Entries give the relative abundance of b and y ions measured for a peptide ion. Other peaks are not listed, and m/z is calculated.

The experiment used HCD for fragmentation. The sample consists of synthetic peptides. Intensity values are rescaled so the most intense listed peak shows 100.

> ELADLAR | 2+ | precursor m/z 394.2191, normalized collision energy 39
175.119 = 72 <y1>
243.134 = 4 <b2>
246.156 = 34 <y2>
359.240 = 100 <y3>
474.267 = 51 <y4>
545.304 = 59 <y5>
658.388 = 3 <y6>

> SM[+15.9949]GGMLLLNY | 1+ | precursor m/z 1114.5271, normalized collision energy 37
182.081 = 13 <y1>
235.075 = 64 <b2>
292.096 = 27 <b3>
296.124 = 27 <y2>
349.118 = 100 <b4>
480.158 = 81 <b5>
593.242 = 52 <b6>
706.326 = 15 <b7>

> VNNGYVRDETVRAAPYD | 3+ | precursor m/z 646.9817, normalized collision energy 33
134.045 = 14 <y1>
214.119 = 7 <b2>
394.161 = 5 <y3>
647.315 = 100 <b6>
773.392 = 11 <b14^2>
777.881 = 5 <y13^2>
806.392 = 7 <y14^2>
863.413 = 24 <y15^2>
903.450 = 5 <b16^2>
920.435 = 19 <y16^2>

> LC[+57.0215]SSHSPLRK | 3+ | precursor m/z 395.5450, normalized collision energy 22
147.113 = 1 <y1>
257.179 = 2 <y4^2>
274.122 = 11 <b2>
293.126 = 4 <b5^2>
300.695 = 4 <y5^2>
336.642 = 4 <b6^2>
369.224 = 6 <y6^2>
412.741 = 2 <y7^2>
416.298 = 1 <y3>
456.257 = 76 <y8^2>
513.351 = 12 <y4>
519.761 = 2 <b9^2>
536.272 = 100 <y9^2>
585.245 = 2 <b5>
600.383 = 6 <y5>

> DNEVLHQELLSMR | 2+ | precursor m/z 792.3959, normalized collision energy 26
175.119 = 20 <y1>
230.077 = 22 <b2>
306.159 = 10 <y2>
359.120 = 71 <b3>
393.191 = 28 <y3>
458.188 = 57 <b4>
506.276 = 18 <y4>
507.263 = 47 <y8^2>
563.805 = 28 <y9^2>
571.272 = 18 <b5>
613.340 = 28 <y10^2>
619.360 = 18 <y5>
677.861 = 14 <y11^2>
705.340 = 4 <b12^2>
708.331 = 31 <b6>
734.882 = 57 <y12^2>
748.402 = 36 <y6>
836.390 = 17 <b7>
876.461 = 63 <y7>
965.432 = 15 <b8>
1013.520 = 100 <y8>
1078.516 = 14 <b9>
1126.604 = 65 <y9>
1191.600 = 18 <b10>
1225.672 = 15 <y10>
1278.632 = 3 <b11>

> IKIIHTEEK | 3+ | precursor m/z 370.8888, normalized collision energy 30
147.113 = 100 <y1>
242.186 = 23 <b2>
276.155 = 50 <y2>
322.156 = 63 <y5^2>
378.698 = 27 <y6^2>
435.240 = 35 <y7^2>
499.287 = 53 <y8^2>
506.246 = 61 <y4>
643.305 = 77 <y5>
756.389 = 60 <y6>

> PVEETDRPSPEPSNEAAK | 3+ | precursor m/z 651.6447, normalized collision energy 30
147.113 = 12 <y1>
197.128 = 27 <b2>
218.150 = 6 <y2>
289.187 = 4 <y3>
326.171 = 7 <b3>
414.198 = 4 <b7^2>
455.214 = 4 <b4>
471.730 = 3 <y9^2>
619.288 = 9 <b11^2>
619.305 = 9 <y6>
641.823 = 8 <y12^2>
699.336 = 4 <y13^2>
716.357 = 13 <y7>
749.860 = 15 <y14^2>
814.382 = 19 <y15^2>
827.389 = 3 <b7>
832.874 = 4 <b15^2>
878.903 = 100 <y16^2>
928.437 = 35 <y17^2>
942.453 = 4 <y9>

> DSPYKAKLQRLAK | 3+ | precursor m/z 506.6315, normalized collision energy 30
147.113 = 9 <y1>
203.066 = 18 <b2>
218.150 = 2 <y2>
300.119 = 1 <b3>
308.200 = 1 <y5^2>
331.234 = 1 <y3>
364.742 = 6 <y6^2>
428.790 = 2 <y7^2>
452.250 = 1 <b8^2>
464.309 = 9 <y8^2>
487.335 = 2 <y4>
528.356 = 20 <y9^2>
609.888 = 28 <y10^2>
615.394 = 7 <y5>
658.414 = 100 <y11^2>
662.314 = 1 <b6>
686.391 = 8 <b12^2>
701.930 = 2 <y12^2>
728.478 = 6 <y6>
856.573 = 3 <y7>
927.610 = 4 <y8>
1055.705 = 1 <y9>

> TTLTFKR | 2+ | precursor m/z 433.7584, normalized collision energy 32
175.119 = 10 <y1>
203.103 = 41 <b2>
276.169 = 14 <y4^2>
303.214 = 8 <y2>
316.187 = 2 <b3>
332.711 = 29 <y5^2>
383.235 = 21 <y6^2>
417.234 = 1 <b4>
450.282 = 33 <y3>
551.330 = 100 <y4>
564.303 = 1 <b5>
664.414 = 92 <y5>
765.462 = 12 <y6>

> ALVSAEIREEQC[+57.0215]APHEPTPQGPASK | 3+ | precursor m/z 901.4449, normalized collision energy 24
147.113 = 7 <y1>
185.128 = 12 <b2>
234.145 = 11 <y2>
402.235 = 9 <y4>
459.256 = 20 <y5>
574.788 = 5 <y11^2>
613.822 = 7 <b11^2>
623.315 = 51 <y12^2>
684.367 = 22 <y7>
738.849 = 6 <y14^2>
846.412 = 39 <b15^2>
882.468 = 83 <y9>
910.933 = 100 <b16^2>
1009.971 = 22 <y18^2>
1009.984 = 22 <b18^2>
1011.511 = 18 <y10>
1098.579 = 7 <b10>
1148.569 = 10 <y11>
1151.050 = 18 <b21^2>
1210.069 = 22 <y22^2>
1235.095 = 19 <b23^2>
1245.622 = 27 <y12>
1278.611 = 10 <b24^2>
1457.705 = 36 <b13>